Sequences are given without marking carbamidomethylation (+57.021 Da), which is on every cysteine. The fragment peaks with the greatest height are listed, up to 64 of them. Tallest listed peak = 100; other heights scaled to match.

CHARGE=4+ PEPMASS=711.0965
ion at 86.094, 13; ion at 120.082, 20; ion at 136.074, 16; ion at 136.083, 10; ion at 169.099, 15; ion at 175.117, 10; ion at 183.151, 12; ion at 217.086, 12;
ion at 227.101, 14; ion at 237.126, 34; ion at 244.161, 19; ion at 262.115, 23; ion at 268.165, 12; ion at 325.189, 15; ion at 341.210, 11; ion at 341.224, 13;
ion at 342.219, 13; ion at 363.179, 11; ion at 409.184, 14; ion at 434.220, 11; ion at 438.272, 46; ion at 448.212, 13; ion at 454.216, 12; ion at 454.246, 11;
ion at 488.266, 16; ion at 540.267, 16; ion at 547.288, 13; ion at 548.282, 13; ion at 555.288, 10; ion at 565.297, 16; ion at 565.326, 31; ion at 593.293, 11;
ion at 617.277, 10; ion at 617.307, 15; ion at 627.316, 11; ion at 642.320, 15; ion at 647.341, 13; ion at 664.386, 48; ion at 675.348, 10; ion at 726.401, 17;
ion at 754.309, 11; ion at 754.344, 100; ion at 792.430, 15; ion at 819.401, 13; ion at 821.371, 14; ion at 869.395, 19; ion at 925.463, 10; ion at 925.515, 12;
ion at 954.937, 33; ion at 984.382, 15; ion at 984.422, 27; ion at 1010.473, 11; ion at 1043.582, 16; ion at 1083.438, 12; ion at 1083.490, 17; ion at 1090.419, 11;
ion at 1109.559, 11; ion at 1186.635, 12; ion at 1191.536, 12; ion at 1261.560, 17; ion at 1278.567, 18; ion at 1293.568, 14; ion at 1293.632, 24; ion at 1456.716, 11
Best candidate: HGGLSLVQTTDYIYPIVDDPYMMGR, very likely
Elemental formula: C127H193N31O39S2
Precursor mass error: +2.0 ppm
Explained intensity: 25%
Bonds covered: 7 of 24
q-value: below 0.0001
From protein: Selenide, water dikinase 1 (SEPHS1, P49903)
Position in protein: 77-101
Species: Homo sapiens
Assignments: y6 = 754.344; b7 = 664.386; imm(Y) = 136.074; int(PIVDD) = 540.267; b8 = 792.430; y8 = 984.382; imm(L/I) = 86.094; y3 = 363.179; b5-18 = 434.220; b11 = 1109.559; y1 = 175.117; b11^2 = 555.288

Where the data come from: Species: Homo sapiens. Conditions of this sample: material: induced pluripotent stem cells; strain: 32R1-P32. Peptides were produced with trypsin as the protease. Acquisition was done on TripleTOF 5600.